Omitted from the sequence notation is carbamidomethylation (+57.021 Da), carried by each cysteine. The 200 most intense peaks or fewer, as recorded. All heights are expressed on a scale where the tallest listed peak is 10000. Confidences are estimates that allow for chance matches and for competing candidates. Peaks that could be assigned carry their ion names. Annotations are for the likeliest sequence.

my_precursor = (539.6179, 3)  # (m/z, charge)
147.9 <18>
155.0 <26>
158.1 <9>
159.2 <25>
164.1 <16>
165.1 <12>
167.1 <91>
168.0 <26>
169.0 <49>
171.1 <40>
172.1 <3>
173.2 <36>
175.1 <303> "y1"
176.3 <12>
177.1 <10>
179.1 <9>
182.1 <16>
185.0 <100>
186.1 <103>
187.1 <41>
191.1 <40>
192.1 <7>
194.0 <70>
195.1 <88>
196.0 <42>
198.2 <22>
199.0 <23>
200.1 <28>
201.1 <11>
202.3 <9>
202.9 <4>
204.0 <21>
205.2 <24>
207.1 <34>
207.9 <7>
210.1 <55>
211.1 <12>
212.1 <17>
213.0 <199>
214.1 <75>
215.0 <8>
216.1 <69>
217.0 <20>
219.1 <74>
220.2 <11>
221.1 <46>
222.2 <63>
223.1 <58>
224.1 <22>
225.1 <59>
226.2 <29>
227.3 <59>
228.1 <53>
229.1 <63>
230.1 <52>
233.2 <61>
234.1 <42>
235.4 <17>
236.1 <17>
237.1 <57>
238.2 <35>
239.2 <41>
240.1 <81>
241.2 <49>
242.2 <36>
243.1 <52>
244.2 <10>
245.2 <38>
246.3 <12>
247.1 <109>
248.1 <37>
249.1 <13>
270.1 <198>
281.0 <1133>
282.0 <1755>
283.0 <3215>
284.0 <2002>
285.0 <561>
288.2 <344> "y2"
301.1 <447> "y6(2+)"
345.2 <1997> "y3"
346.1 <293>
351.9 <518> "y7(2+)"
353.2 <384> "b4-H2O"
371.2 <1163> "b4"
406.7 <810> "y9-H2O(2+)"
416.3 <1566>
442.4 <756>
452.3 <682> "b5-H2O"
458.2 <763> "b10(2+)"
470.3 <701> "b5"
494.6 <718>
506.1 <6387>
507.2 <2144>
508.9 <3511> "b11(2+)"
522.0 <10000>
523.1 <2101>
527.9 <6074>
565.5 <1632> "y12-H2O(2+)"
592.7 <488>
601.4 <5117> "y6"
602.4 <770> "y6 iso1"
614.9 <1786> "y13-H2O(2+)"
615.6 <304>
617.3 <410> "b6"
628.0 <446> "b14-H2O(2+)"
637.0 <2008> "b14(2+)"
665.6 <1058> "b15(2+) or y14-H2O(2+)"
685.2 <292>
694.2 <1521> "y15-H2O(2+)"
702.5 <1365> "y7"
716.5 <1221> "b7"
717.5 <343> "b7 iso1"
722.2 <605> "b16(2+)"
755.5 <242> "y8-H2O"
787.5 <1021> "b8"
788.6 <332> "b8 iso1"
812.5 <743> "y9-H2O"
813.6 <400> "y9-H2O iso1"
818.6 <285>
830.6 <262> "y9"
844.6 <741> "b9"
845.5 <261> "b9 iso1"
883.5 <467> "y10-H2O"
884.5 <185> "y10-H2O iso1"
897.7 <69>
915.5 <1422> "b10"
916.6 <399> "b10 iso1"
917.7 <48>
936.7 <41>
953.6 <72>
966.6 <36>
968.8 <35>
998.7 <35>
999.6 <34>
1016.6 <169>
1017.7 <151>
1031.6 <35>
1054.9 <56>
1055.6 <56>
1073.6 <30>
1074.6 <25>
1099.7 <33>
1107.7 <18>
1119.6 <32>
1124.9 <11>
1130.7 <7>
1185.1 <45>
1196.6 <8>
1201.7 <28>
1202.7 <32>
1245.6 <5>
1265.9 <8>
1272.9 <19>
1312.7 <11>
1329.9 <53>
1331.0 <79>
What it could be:
1) DPGTVFVAGATGQAGIR (confidence 99%)
Elemental formula: C70H113N21O23; Calculated mass: 1615.8318 Da; Explained intensity: 45%; Backbone bonds with an ion: 11 of 16; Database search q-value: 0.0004; Precursor neutral mass: 1615.832 Da

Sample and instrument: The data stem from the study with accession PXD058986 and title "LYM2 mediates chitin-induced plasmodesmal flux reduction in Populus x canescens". Sample: Populus tremula x Populus alba. Conditions of this sample: strain: INRA 717-1B4; material: leaf; extract: chitin bead affinity pull-down, SDS-PAGE gel slice in-gel tryptic digest. The digesting enzyme was trypsin. Recorded on LTQ Orbitrap Velos. MS2 resolution: low (0.5 m/z tolerance).